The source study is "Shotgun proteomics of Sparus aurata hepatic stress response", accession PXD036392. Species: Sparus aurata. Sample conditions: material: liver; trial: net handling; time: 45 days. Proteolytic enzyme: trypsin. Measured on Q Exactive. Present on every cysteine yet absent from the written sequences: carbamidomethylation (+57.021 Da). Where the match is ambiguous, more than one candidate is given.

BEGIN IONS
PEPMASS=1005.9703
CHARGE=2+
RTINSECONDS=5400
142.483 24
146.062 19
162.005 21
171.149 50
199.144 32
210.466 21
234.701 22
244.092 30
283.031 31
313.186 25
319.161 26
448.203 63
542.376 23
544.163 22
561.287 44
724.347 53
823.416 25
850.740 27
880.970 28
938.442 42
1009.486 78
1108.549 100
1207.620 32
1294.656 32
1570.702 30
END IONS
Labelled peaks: 319.161: y3; 448.203: y4; 561.287: y5; 724.347: y6; 823.416: y7; 938.442: y8; 1009.486: y9; 1108.549: y10; 1207.620: y11; 1294.656: y12; 199.144: b2; 313.186: b3; 171.149: a2; 244.092: NE internal
Potential peptides:
#1 VVNEDCSVVADVYIEDGK - confident, 99%
Modifications: only the fixed ones
Theoretical neutral mass: 2009.9252 Da
Matched intensity: 70%
Cleavages seen: 12 of 17
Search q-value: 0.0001
Protein: Dihydropyrimidinase (DPYS, A0A671VKB0)
Taxon: Sparus aurata
Measured neutral mass: 2009.926 Da
Residues whose order the peaks leave open: E4-C6, D16-K18